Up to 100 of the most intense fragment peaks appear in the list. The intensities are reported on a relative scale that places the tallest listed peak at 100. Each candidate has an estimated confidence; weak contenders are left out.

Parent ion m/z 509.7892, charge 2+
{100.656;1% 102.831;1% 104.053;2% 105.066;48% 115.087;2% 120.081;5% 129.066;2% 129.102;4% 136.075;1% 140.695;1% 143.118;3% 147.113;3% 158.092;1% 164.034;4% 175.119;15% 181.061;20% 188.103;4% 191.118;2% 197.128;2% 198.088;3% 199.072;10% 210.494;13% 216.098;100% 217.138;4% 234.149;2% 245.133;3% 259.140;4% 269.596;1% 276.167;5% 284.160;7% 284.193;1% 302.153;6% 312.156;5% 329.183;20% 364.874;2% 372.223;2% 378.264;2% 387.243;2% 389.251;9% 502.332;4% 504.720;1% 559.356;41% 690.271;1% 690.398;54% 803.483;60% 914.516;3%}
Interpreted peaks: {"216.10": "b2", "803.48": "y7", "690.40": "y6", "559.36": "y5", "329.18": "b3", "175.12": "y1", "199.07": "b2-NH3", "389.25": "y3", "302.15": "internal LMG", "312.16": "b3-NH3", "276.17": "y2", "188.10": "a2", "502.33": "y4", "259.14": "y2-NH3", "217.14": "internal LM-CO", "914.52": "y8-NH3", "198.09": "b2-H2O", "245.13": "internal LM", "104.05": "immonium M", "372.22": "y3-NH3", "158.09": "y1-NH3"}
Suggested sequence: SQLMGIITR 99%
PTMs: none
Error: -0.2 ppm
Taxon: Bacillus subtilis
Residues whose order the peaks leave open: S1-Q2

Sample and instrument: Sample: Bacillus subtilis subsp. subtilis str. 168. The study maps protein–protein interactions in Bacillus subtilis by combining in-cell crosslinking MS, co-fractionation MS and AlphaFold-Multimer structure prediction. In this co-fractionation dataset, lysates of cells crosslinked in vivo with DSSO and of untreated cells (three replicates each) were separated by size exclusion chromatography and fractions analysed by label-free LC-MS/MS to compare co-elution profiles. Conditions of this sample: strain: 168. Enzymatic digestion was performed using trypsin. Acquisition was done on Q Exactive.